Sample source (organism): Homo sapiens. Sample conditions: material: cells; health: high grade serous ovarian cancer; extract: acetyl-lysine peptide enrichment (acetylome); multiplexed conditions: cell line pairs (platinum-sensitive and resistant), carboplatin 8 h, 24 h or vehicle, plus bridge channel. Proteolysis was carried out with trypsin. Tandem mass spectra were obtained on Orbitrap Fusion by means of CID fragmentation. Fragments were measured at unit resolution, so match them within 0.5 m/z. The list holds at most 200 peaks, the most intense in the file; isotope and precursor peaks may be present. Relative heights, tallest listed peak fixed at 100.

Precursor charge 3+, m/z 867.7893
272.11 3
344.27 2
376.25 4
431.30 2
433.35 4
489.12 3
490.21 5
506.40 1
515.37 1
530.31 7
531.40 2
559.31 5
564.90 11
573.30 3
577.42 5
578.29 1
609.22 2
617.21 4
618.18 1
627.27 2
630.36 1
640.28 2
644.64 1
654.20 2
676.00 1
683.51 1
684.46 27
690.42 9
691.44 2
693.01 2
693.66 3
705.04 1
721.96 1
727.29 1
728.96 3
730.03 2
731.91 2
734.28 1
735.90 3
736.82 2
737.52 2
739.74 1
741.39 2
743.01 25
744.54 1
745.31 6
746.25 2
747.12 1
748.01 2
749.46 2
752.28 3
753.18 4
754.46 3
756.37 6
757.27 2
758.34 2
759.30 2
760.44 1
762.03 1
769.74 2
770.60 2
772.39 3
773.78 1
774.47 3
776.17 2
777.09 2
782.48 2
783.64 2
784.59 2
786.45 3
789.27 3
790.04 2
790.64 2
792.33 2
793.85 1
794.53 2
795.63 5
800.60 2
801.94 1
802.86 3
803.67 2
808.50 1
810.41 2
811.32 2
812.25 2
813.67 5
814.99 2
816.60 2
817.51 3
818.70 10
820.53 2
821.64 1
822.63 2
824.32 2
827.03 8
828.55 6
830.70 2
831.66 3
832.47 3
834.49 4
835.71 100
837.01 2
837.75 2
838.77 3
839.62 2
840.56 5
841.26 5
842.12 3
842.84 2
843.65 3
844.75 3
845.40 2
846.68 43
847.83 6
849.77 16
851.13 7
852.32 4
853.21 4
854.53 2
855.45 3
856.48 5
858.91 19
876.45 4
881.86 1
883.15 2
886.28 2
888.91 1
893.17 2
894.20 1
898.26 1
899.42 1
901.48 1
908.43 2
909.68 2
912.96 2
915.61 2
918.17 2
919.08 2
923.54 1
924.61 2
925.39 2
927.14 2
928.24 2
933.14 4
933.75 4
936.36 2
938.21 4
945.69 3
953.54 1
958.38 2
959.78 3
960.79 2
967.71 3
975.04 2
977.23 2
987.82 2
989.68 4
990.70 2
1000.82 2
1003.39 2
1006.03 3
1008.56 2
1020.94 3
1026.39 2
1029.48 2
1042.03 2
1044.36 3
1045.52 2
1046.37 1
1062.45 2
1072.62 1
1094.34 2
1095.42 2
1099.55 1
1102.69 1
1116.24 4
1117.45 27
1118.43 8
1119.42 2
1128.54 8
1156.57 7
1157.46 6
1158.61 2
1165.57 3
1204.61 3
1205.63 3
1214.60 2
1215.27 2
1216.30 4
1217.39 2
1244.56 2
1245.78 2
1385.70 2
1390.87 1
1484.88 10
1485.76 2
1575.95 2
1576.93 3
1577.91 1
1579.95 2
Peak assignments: 846.68: y8 | 1117.45: y11 | 684.46: b11-H2O^2+ | 743.01: b12^2+ | 564.90: b9^2+ | 1484.88: b12 | 1128.54: b9 | 1118.43: y11 iso1 | 851.13: y16^2+ | 847.83: y8 iso1 | 559.31: y11^2+ | 272.11: y2 | 573.30: y5 | 627.27: b5 | 1485.76: b12 iso1 | 1385.70: b11 | 1029.48: b8
Assignment: (+229.16)-LAAAANC(+57.02)QVSK(+42.01)VPSSSSVDSVPR
Confidence: 99%
Molecular formula: C106[13C]4H186N31[15N]O38S
Error: +1.1 ppm
Share of listed intensity explained: 25%
Cleavages seen: 9 of 22
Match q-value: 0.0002
Protein match: Enhancer of polycomb homolog 1 (EPC1, Q9H2F5)
Taxon: Homo sapiens